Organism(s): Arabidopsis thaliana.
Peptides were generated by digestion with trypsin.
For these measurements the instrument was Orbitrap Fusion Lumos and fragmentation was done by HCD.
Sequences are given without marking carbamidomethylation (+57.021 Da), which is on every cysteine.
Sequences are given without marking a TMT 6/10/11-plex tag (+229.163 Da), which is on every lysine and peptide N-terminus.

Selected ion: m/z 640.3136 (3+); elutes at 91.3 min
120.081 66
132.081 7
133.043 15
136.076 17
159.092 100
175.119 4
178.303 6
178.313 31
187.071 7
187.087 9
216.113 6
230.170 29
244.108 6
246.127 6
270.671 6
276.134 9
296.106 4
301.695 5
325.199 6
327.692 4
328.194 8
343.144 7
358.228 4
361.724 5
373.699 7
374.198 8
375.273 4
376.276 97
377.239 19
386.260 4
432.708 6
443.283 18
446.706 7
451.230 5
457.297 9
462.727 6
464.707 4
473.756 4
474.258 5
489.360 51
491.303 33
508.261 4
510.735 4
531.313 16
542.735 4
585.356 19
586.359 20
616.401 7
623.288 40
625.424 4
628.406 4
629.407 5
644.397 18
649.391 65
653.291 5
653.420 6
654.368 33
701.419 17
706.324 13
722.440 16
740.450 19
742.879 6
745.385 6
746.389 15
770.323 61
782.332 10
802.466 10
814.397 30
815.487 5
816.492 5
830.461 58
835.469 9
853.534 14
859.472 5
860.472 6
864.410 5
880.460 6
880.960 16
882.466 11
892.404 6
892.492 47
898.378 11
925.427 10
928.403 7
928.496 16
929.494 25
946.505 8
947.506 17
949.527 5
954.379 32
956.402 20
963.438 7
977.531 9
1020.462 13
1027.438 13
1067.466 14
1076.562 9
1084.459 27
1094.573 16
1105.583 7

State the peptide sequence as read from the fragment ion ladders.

The neutral mass calculated from the precursor m/z 640.3136 and charge 3+ is 1917.919 Da.

y ions read from the C-terminal end; the starting point is water plus a proton (19.018):
y1 376.276: +357.258 = K(+229.16)
y2 489.360: +113.084 = L/I
y3 649.391: +160.031 = C(+57.02)
y4 835.469: +186.078 = W
y5 892.492: +57.023 = G
Whole peptide (MH+) minus the last y ion: 1026.43 = a gap, left open

Reading the b ions from the N-terminus, with a proton (1.007) as the start:
b2 508.261: +507.254 = a gap (could be D + Y, or F + M, or M + M(+15.99), after taking off the terminal +229.16, in either order)
b3 623.288: +115.027 = D
b4 770.323: +147.035 = M(+15.99)
b5 956.402: +186.079 = W
b6 1027.438: +71.036 = A
b7 1084.459: +57.021 = G

Combined: [507.254]DM(ox)WAGWCLK. These steps give only the mass of each gap. Leu and Ile weigh the same, so both are written L.

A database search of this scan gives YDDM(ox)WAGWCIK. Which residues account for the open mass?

Gap 507.254 -> (tmt)-YD (507.253)
The peptide's calculated mass is 1917.916 Da.

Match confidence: firm, 99%
Peak annotations: [(159.092, "immonium W"), (376.276, "y1"), (649.391, "y3"), (770.323, "b4"), (489.360, "y2"), (892.492, "y5"), (623.288, "b3"), (230.170, "cleaved tag"), (1084.459, "b7"), (956.402, "b5"), (136.076, "immonium Y"), (133.043, "immonium C(cam)"), (706.324, "b4-64"), (1020.462, "b7-64"), (1027.438, "b6"), (835.469, "y4"), (946.505, "y6-17"), (963.438, "b6-64"), (928.403, "a5"), (325.199, "y3^2"), (892.404, "b5-64"), (474.258, "y6-17^2 iso1"), (473.756, "y6-17^2"), (508.261, "b2")]
Looks chimeric with: GVGPISLIGDESDFER, charge 3, m/z 640.67; its peaks: y1 175.119, b2 386.260, b3 443.283, y3 451.230, y5 653.291, b5 653.420, b6 740.450, y6 782.332, b7 853.534, y8 954.379, y9 1067.466